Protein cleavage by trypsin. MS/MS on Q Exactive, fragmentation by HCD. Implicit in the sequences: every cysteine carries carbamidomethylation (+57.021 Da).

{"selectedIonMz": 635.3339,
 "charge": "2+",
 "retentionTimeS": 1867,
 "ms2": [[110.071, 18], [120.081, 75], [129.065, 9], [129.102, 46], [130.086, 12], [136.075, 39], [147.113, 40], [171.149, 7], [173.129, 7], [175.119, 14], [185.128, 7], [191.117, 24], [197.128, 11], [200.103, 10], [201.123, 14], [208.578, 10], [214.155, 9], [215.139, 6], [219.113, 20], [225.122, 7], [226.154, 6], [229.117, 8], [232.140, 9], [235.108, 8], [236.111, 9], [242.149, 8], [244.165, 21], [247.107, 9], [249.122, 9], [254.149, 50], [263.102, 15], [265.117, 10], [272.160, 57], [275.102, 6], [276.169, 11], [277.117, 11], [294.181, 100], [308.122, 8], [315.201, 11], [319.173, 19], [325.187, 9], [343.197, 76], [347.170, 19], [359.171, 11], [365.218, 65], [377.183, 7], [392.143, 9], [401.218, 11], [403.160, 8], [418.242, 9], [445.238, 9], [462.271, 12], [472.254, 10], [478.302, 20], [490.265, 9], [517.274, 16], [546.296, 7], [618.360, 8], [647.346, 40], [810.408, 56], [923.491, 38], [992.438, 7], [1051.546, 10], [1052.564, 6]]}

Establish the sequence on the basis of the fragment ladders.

Converting the precursor at m/z 635.3339 (2+) to neutral mass gives 1268.653 Da.

Starting from water plus a proton (19.018), the y series reads from the C-terminus:
y1 175.119: +156.101 = R
y2 232.140: +57.021 = G
y3 319.173: +87.033 = S
y4 418.242: +99.069 = V
y5 546.296: +128.054 = Q
y6 647.346: +101.050 = T
y7 810.408: +163.062 = Y
y8 923.491: +113.083 = L/I
y9 1051.546: +128.055 = Q
From the final y ion to the full peptide (MH+): 218.11 = a gap that may be A + F (this step gives no order)

Series: b; read from: N-terminus; start: a proton (1.007):
b2 219.113: +218.106 = a gap that may be A + F (this step gives no order)
b3 347.170: +128.057 = Q

Combined: [218.106 Da]QLYTQVSGR. These steps give only the mass of each gap. Each L may be isoleucine.

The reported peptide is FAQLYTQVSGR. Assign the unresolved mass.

218.106: FA, 218.106 by calculation
Its calculated mass is 1268.651 Da, and the precursor gives 1268.653.

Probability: 99%
Fragment annotation: 120.081 -> imm. F | 136.075 -> imm. Y | 175.119 -> y1 | 191.117 -> a2 | 219.113 -> b2 | 232.140 -> y2 | 319.173 -> y3 | 347.170 -> b3 | 401.218 -> y4-NH3 | 418.242 -> y4 | 517.274 -> y9-H2O²⁺ | 546.296 -> y5 | 647.346 -> y6 | 810.408 -> y7 | 923.491 -> y8 | 1051.546 -> y9